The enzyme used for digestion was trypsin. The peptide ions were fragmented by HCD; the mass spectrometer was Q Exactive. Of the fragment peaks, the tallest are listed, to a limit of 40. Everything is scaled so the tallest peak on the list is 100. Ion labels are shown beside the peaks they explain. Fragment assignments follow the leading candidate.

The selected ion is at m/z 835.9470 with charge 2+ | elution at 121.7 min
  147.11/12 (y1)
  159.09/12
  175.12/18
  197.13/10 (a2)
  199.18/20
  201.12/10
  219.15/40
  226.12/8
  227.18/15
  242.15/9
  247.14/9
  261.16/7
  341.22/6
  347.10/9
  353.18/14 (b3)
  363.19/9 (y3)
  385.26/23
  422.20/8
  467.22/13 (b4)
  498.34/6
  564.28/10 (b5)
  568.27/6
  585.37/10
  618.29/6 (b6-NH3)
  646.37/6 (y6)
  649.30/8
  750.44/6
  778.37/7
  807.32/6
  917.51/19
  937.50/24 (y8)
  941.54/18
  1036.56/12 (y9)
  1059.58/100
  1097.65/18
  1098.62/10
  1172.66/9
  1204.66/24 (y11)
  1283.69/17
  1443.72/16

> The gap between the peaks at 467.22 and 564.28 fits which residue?
A gap of 97.06 fits proline (P), residue mass 97.05.

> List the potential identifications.
[Gln->pyro-Glu]-QLQNPAVYQVALSEK
Estimated probability: 90%

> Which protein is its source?
Nicotinate phosphoribosyltransferase (Naprt, Q6XQN1), residues 510 to 524 (not unique: other genes encoding it, 1).